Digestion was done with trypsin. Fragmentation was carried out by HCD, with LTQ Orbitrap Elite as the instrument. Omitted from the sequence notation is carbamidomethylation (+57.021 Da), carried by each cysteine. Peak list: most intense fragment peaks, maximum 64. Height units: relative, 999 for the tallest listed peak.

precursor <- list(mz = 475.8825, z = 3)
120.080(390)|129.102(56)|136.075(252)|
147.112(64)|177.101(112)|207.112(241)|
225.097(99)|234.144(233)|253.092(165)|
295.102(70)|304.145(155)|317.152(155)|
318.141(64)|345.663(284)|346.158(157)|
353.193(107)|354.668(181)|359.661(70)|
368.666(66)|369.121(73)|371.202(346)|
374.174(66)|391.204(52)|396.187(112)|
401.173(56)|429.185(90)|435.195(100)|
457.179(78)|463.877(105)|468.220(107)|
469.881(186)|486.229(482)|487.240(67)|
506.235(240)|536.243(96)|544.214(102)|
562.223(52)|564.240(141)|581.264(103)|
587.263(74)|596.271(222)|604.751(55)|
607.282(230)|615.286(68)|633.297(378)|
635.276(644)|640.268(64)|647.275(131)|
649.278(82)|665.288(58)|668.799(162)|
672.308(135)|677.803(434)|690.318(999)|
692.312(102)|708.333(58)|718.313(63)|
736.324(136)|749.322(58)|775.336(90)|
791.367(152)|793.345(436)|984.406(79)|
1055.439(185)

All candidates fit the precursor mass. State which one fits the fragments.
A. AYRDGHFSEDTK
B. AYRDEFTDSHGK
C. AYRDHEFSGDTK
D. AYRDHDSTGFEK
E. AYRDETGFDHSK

Select E (AYRDETGFDHSK). The counts of b and y ions that match are 6 for A, 10 for B, 6 for C, 6 for D and 21 for E.

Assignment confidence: 0.99
Annotation: 690.318 (y6), 635.276 (b5), 486.229 (y4), 793.345 (b7), 677.803 (y11^2+), 120.080 (imm. F), 633.297 (y5), 371.202 (y3), 345.663 (y6^2+), 136.075 (imm. Y), 207.112 (a2), 506.235 (b4), 234.144 (y2), 607.282 (a5), 596.271 (y10^2+), 469.881 (precursor-18^3+), 1055.439 (b9), 253.092 (int(DH)), 668.799 (y11-18^2+), 317.152 (y5^2+), 791.367 (y7), 564.240 (int(YRDE)), 736.324 (b6), 672.308 (y6-18), 177.101 (y3-18^2+), 396.187 (y7^2+), 353.193 (y3-18), 468.220 (y4-18), 435.195 (int(YRD)), 225.097 (int(HS)), 775.336 (b7-18), 457.179 (int(GFDH)), 587.263 (y10-18^2+), 359.661 (b6-18^2+), 615.286 (y5-18), 368.666 (b6^2+), 318.141 (b5^2+), 147.112 (y1), 640.268 (b11^2+), 718.313 (b6-18), 708.333 (a6), 129.102 (y1-18), 391.204 (b3)